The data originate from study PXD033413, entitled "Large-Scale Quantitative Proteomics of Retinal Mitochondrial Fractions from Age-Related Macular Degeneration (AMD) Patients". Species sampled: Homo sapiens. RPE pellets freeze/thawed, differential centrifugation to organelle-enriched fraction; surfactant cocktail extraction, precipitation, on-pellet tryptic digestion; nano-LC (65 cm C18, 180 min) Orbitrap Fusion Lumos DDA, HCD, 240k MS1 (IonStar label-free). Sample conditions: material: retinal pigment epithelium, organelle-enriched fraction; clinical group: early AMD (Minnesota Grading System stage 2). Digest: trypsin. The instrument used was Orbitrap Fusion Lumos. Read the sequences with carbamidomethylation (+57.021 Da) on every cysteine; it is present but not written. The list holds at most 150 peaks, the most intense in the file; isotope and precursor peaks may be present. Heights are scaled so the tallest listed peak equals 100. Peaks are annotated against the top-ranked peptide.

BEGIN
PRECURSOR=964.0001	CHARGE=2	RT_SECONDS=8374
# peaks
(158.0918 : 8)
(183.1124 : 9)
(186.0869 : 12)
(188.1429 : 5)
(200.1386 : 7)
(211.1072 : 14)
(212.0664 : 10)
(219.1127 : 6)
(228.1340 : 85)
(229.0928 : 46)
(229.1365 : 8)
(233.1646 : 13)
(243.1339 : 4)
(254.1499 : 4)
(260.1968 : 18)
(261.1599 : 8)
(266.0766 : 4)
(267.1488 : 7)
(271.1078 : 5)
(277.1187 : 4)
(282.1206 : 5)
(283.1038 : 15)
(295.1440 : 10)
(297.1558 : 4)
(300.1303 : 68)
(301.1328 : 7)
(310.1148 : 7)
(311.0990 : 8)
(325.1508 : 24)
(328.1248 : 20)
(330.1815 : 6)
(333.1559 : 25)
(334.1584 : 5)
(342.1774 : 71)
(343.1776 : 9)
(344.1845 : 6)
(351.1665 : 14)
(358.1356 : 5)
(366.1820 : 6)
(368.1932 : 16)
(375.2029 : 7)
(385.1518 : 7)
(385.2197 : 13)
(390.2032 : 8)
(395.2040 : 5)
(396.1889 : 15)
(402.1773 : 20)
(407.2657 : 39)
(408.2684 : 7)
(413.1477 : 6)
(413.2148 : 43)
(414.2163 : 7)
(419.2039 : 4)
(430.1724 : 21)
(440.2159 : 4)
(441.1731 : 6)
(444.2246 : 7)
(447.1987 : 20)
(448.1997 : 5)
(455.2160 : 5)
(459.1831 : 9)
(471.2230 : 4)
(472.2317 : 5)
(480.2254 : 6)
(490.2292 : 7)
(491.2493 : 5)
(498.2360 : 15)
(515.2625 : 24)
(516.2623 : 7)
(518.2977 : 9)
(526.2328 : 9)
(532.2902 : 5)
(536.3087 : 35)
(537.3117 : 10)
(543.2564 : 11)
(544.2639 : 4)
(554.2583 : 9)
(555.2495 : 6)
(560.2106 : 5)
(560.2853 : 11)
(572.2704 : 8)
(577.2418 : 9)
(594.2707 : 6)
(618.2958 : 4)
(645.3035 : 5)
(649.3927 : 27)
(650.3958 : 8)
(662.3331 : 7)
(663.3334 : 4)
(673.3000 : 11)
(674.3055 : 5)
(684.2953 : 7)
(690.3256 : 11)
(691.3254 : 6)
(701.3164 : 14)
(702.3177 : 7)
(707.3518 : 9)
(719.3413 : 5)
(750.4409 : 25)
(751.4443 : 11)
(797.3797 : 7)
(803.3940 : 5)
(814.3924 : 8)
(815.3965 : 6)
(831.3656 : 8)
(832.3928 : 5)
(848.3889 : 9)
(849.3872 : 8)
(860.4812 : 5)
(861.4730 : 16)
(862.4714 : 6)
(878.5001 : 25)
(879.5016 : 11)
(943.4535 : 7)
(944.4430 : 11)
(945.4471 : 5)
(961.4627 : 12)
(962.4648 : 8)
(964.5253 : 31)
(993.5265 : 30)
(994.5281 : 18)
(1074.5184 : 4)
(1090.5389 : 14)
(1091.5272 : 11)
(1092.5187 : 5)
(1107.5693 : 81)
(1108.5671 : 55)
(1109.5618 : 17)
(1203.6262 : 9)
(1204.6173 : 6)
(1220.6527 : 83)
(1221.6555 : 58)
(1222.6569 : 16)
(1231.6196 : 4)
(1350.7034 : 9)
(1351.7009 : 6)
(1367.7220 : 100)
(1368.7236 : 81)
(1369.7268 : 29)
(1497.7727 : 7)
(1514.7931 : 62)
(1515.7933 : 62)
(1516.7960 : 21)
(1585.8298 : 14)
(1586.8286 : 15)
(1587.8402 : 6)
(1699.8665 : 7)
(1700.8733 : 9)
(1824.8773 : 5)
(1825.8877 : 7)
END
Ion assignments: 260.20 (y2) | 407.27 (y3) | 536.31 (y4) | 649.39 (y5) | 750.44 (y6) | 878.50 (y7) | 993.53 (y8) | 1107.57 (y9) | 1220.65 (y10) | 1367.72 (y11) | 1514.79 (y12) | 1585.83 (y13) | 1699.87 (y14) | 228.13 (b2) | 342.18 (b3) | 413.21 (b4) | 560.29 (b5) | 707.35 (b6) | 518.30 (y4-H2O) | 860.48 (y7-H2O) | 861.47 (y7-NH3) | 1090.54 (y9-NH3) | 1203.63 (y10-NH3) | 1350.70 (y11-NH3) | 1497.77 (y12-NH3) | 211.11 (b2-NH3) | 325.15 (b3-NH3) | 395.20 (b4-H2O) | 396.19 (b4-NH3) | 543.26 (b5-NH3) | 690.33 (b6-NH3) | 200.14 (a2) | 385.22 (a4) | 532.29 (a5) | 158.09 (int. NA-CO) | 186.09 (int. NA) | 219.11 (int. AF) | 229.09 (int. NN) | 233.16 (int. FL-CO) | 243.13 (int. LE) | 261.16 (int. FL) | 267.15 (int. FF-CO) | 277.12 (int. EF) | 295.14 (int. FF) | 300.13 (int. NNA) | 333.16 (int. NAF) | 344.18 (int. TLE) | 358.14 (int. NDQ) | 366.18 (int. AFF) | 375.20 (int. FLN) | 390.20 (int. LEF) | 447.20 (int. NNAF) | 459.18 (int. NDQT) | 471.22 (int. LNDQ) | 480.23 (int. NAFF) | 490.23 (int. FLND) | 491.25 (int. TLEF) | 229.14 (b2 isotope) | 301.13 (int. NNA isotope) | 334.16 (int. NAF isotope) | 343.18 (b3 isotope) | 408.27 (y3 isotope) | 414.22 (b4 isotope) | 448.20 (int. NNAF isotope) | 537.31 (y4 isotope) | 544.26 (b5-NH3 isotope) | 650.40 (y5 isotope) | 691.33 (b6-NH3 isotope) | 751.44 (y6 isotope) | 862.47 (y7-NH3 isotope) | 879.50 (y7 isotope) | 994.53 (y8 isotope) | 1108.57 (y9 isotope) | 1109.56 (y9 2nd isotope) | 1221.66 (y10 isotope) | 1222.66 (y10 2nd isotope) | 1351.70 (y11-NH3 isotope) | 1368.72 (y11 isotope) | 1369.73 (y11 2nd isotope) | 1515.79 (y12 isotope) | 1516.80 (y12 2nd isotope) | 1586.83 (y13 isotope) | 1587.84 (y13 2nd isotope) | 1700.87 (y14 isotope)
Top candidate: INNAFFLNDQTLEFLK
How sure: secure, 99%
PTMs: none
Elemental formula: C90H135N21O26
Calculated monoisotopic mass: 1925.9887 Da
Precursor mass error: -1.6 ppm
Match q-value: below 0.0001
From protein: Collectrin (CLTRN, Q9HBJ8)
Protein positions: 112-127
Protein's organism: Homo sapiens
Neutral mass: 1925.986 Da